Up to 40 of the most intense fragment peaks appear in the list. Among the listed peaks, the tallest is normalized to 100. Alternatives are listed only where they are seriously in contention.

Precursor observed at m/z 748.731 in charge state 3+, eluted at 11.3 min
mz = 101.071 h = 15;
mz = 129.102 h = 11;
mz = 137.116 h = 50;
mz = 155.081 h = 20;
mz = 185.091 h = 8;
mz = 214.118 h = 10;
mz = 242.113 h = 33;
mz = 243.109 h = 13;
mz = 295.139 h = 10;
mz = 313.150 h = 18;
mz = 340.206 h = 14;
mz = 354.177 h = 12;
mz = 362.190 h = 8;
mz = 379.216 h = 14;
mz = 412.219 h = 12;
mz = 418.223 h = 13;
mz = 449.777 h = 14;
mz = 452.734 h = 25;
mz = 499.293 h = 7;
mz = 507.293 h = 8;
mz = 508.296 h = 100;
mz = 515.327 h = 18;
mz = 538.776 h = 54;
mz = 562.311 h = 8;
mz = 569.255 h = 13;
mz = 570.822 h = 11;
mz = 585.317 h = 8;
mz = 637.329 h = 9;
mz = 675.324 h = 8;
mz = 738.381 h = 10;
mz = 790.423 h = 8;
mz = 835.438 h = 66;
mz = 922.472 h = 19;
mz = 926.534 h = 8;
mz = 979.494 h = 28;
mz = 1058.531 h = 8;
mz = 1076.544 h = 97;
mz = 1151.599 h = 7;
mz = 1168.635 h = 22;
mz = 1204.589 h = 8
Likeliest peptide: K[Label:13C(6)15N(2)]NQK[Label:13C(6)15N(2)]PSQVNGAPGSPTEPAGQK[Label:13C(6)15N(2)]
P(correct): 0.99
Modified residues: a heavy SILAC label on K1, a heavy SILAC label on K4 and a heavy SILAC label on K22
Chemical formula: C75[13C]18H154N24[15N]6O33
Bond coverage: 12 of 21
Organism: Homo sapiens
Neutral mass: 2243.171 Da
Identified fragments: 101.07 = imm. Q, 137.12 = y1-H2O, 155.08 = int PG, 185.09 = int PS, 214.12 = int VN, 242.11 = int PGS, 243.11 = int NQ, 295.14 = int PSQ-H2O, 313.15 = int PSQ, 340.21 = y3, 354.18 = int PAGQ, 362.19 = b3-NH3, 379.22 = b3, 412.22 = int PSQV, 418.22 = y8^2+, 452.73 = y9-H2O^2+, 508.30 = y5, 515.33 = b4, 538.78 = y11^2+, 569.26 = int PGSPTE, 637.33 = y6, 738.38 = y7, 835.44 = y8, 922.47 = y9, 926.53 = b8, 979.49 = y10, 1058.53 = y11-H2O, 1076.54 = y11, 1151.60 = b11-NH3, 1168.64 = b11, 1204.59 = y13

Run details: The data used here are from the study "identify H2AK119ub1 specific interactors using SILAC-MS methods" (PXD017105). Organism(s): Homo sapiens. Experimental condition: strain: HEK293T; material: nuclear extract pull-down; extract: mononucleosome pull-down, in-gel digest; bait: H2AK119ub1 mononucleosome and unmodified H2A mononucleosome mixed. Enzymatic digestion was performed using trypsin. Mass spectrometer Q Exactive, fragmentation HCD.